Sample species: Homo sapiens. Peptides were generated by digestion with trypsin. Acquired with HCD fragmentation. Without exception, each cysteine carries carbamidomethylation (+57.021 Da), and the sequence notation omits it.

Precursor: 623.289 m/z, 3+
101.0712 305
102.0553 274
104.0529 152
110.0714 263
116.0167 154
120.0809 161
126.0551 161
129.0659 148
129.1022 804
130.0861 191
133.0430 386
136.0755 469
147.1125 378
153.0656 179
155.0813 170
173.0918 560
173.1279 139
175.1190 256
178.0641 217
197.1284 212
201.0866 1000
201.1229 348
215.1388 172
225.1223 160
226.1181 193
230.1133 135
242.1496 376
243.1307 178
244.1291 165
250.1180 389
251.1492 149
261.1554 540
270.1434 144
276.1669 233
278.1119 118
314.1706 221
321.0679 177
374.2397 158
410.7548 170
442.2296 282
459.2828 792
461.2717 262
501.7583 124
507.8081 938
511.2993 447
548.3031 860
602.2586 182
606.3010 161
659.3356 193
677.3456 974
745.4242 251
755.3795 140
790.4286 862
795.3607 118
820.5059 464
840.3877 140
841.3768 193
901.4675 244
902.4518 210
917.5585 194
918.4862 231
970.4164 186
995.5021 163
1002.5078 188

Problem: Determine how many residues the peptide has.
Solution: 16 residues long.

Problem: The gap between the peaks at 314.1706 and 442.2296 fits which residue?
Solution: Spacing 128.0590 -> glutamine (Q), residue mass 128.0586.

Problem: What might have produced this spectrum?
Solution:
1. AELQCCSTQLESSLNK, probability 99%

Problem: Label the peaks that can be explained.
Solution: 101.0712 -> immonium Q | 102.0553 -> immonium E | 129.1022 -> y1-H2O | 130.0861 -> y1-NH3 | 133.0430 -> immonium C(cam) | 147.1125 -> y1 | 173.0918 -> a2 | 201.0866 -> b2 | 244.1291 -> y2-NH3 | 261.1554 -> y2 | 314.1706 -> b3 | 374.2397 -> y3 | 442.2296 -> b4 | 461.2717 -> y4 | 501.7583 -> y9-NH3²⁺ | 548.3031 -> y5 | 602.2586 -> b5 | 659.3356 -> y6-H2O | 677.3456 -> y6 | 790.4286 -> y7 | 901.4675 -> y8-NH3 | 918.4862 -> y8 | 1002.5078 -> y9-NH3

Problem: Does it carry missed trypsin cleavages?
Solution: The peptide contains none.

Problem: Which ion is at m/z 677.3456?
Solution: The m/z 677.3456 peak is y6, meaning the last 6 residues (ESSLNK), charge 1+.